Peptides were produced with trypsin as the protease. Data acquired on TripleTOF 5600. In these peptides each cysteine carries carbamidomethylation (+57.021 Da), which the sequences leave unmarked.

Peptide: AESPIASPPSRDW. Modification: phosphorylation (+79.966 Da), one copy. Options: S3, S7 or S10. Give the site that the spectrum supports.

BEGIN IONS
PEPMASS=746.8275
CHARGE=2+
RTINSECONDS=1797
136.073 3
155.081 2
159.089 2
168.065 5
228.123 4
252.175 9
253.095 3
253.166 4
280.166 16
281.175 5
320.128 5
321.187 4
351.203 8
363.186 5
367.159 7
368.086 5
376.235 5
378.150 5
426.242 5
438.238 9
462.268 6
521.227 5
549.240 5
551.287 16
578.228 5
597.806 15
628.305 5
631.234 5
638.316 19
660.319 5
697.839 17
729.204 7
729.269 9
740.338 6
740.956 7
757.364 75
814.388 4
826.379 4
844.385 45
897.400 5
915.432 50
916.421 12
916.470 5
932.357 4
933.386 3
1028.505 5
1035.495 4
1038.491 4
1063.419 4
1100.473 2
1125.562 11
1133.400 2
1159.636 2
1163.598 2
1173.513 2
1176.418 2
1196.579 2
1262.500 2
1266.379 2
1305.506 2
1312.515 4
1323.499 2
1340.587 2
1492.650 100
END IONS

Placement on S3 fits y7 at 844.385, y8 at 915.432 and y10 at 1125.562; placement on S7 does not. Evidence: y6 at 757.364, y7 at 844.385 and y8 at 915.432. Fits S3. Does not fit S10. The modification is located at S3, i.e. AES[+79.9663]PIASPPSRDW.

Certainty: 99%
Explained peaks: 320.128 y2, 660.319 y5, 757.364 y6, 844.385 y7, 915.432 y8, 1028.505 y9, 1125.562 y10, 368.086 b3, 578.228 b5, 1173.513 b11, 740.338 y6-NH3, 826.379 y7-H2O, 597.806 y11-H3PO4(2+), 367.159 b4-H3PO4, 551.287 b6-H3PO4, 638.316 b7-H3PO4, 697.839 p-H3PO4(2+), 1492.650 p, 159.089 Imm-W